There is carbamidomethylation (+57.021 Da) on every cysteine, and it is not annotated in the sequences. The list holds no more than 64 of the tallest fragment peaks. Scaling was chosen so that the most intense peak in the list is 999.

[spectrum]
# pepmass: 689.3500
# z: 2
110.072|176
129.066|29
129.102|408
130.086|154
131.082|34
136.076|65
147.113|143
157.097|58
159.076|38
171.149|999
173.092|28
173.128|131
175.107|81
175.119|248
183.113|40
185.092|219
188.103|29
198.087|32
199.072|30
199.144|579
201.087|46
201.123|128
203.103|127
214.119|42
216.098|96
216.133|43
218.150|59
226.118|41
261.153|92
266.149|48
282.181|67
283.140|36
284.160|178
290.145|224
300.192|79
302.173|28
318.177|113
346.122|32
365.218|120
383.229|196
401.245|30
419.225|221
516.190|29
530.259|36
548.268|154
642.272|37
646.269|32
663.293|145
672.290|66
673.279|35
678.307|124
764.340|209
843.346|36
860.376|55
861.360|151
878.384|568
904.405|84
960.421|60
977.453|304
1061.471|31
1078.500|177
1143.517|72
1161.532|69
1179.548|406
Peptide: VVTTVNTDETGNK [0.90]
Modified residues: none; Monoisotopic mass: 1376.6783 Da; Precursor error: +5.2 ppm; Protein's organism: Spodoptera frugiperda; Order not fixed by the main ion series: none
Peak assignments: y1 (147.113), y2 (261.153), y3 (318.177), y4 (419.225), y5 (548.268), y6 (663.293), y7 (764.340), y8 (878.384), y9 (977.453), y10 (1078.500), y11 (1179.548), b2 (199.144), b3 (300.192), y1-H2O (129.102), y1-NH3 (130.086), y5-H2O (530.259), y6-NH3 (646.269), y8-H2O (860.376), y8-NH3 (861.360), y9-NH3 (960.421), y10-NH3 (1061.471), y11-H2O (1161.532), b3-H2O (282.181), b4-H2O (383.229), a2 (171.149), internal TG-CO (131.082), internal TG (159.076), internal VT-CO (173.128), internal TT-CO (175.107), internal VT-H2O (183.113), internal TT-H2O (185.092), internal NT-CO (188.103), internal NT-H2O (198.087), internal VT (201.123), internal TT (203.103), internal VN (214.119), internal NT (216.098), internal VTT-H2O (284.160), internal VTT (302.173), internal TDE (346.122)

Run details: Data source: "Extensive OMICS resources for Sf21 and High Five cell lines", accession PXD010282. Species in the dataset: Spodoptera frugiperda and Trichoplusia ni. Sample details: strain: Sf21; material: cells; extract: tryptic peptides, high pH reversed-phase prefractionated; method: MaxQuant Andromeda peak list, HCD FTMS. Digestion protease: trypsin. Fragments with a clear isotope pattern were recalculated as singly charged ions.